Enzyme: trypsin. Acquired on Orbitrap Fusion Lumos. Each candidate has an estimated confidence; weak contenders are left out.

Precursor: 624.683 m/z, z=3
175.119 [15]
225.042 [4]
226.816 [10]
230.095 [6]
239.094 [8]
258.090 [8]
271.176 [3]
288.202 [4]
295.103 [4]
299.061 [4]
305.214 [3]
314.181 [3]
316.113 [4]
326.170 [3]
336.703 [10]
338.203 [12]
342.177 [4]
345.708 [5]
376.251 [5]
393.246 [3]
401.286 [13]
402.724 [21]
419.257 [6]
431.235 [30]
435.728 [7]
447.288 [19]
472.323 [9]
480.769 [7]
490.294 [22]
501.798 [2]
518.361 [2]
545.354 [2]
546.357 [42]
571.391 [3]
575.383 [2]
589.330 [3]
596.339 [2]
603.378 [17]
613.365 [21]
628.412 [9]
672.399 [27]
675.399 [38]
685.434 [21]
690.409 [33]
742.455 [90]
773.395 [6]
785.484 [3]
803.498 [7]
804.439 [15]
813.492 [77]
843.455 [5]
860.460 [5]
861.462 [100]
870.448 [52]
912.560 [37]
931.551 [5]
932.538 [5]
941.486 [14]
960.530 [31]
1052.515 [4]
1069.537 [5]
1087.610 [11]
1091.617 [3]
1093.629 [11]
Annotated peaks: 175.119 (y1+) | 288.202 (y2+) | 401.286 (y3+) | 613.365 (y5+) | 773.395 (y6+) | 870.448 (y7+) | 435.728 (y7++) | 941.486 (y8+) | 1069.537 (y9+) | 419.257 (b1+) | 490.294 (b2+) | 603.378 (b3+) | 690.409 (b4+) | 803.498 (b5+) | 931.551 (b6+) | 271.176 (y2-NH3+) | 596.339 (y5-NH3+) | 1052.515 (y9-NH3+) | 672.399 (b4-H2O+) | 785.484 (b5-H2O+) | 575.383 (a3+) | 326.170 (int PDI) | 305.214 (cleaved tag)
Interpretation: [+304.2071]-NALSLQAPC[+57.0215]PDIIR (high)
Modifications: a TMTpro tag on the N-terminus and carbamidomethylation on C9 | Molecular formula: C75[13C]7H139N21[15N]2O24S | Monoisotopic mass: 1871.0260 Da | Bond coverage: 12 of 13 | Measured neutral mass: 1871.027 Da